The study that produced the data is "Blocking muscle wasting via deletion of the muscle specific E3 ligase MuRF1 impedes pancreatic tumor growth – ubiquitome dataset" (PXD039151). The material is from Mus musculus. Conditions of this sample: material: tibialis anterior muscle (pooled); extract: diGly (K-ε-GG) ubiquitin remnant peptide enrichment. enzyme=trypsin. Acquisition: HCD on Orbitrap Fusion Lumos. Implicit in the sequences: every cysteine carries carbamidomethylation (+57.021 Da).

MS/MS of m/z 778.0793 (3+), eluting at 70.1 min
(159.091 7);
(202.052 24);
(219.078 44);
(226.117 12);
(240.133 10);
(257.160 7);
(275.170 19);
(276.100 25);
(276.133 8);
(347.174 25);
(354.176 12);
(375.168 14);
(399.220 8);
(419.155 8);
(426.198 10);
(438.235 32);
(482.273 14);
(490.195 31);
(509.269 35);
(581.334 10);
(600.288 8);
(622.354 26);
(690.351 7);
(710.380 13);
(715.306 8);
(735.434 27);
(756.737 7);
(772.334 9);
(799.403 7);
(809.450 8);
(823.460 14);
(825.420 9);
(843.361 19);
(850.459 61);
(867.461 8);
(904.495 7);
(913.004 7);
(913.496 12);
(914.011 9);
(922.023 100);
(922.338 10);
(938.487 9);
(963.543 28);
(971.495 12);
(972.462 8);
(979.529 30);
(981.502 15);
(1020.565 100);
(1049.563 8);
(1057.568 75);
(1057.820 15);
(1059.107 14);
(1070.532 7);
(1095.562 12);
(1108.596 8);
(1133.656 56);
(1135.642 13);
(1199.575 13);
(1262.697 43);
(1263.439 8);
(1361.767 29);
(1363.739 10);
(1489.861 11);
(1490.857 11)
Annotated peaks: y3 = 275.17, y4 = 438.24, y5 = 509.27, y6 = 622.35, y7 = 735.43, y8 = 850.46, y9 = 963.54, y9 2+ = 482.27, y10 = 1020.57, y11 = 1133.66, y12 = 1262.70, y13 = 1361.77, y14 = 1489.86, y15 2+ = 809.45, y17 2+ = 922.02, y18 2+ = 979.53, y20 2+ = 1057.57, b2 = 219.08, b3 = 276.10, b4 = 375.17, b5 = 490.20, b7 = 715.31, b8 = 843.36, b10 = 1070.53, b11 = 1199.58, b11 2+ = 600.29, b15 2+ = 799.40, y3-H2O = 257.16, y17-H2O 2+ = 913.00, y17-NH3 2+ = 913.50, b5-CH4SO = 426.20, a4 = 347.17, internal-PQ = 226.12, internal-PQQ = 354.18, internal-VELG = 399.22, internal-M[Oxidation]GVD = 419.16, internal-PQQKV = 581.33, internal-PQQKVE = 710.38, y14 isotope = 1490.86
Match: AM[Oxidation]GVDPQQKVELGIDLLAYGAK
P(correct): 0.99
Modified residues: oxidation on M2
Formula: C103H170N26O33S
Calculated mass: 2331.2144 Da
Matched intensity: 79%
Backbone bonds with an ion: 17 of 21
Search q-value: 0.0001
Species: Mus musculus
Measured neutral mass: 2331.216 Da
Order taken from the database: A1-M2, P6-Q7, G20-K22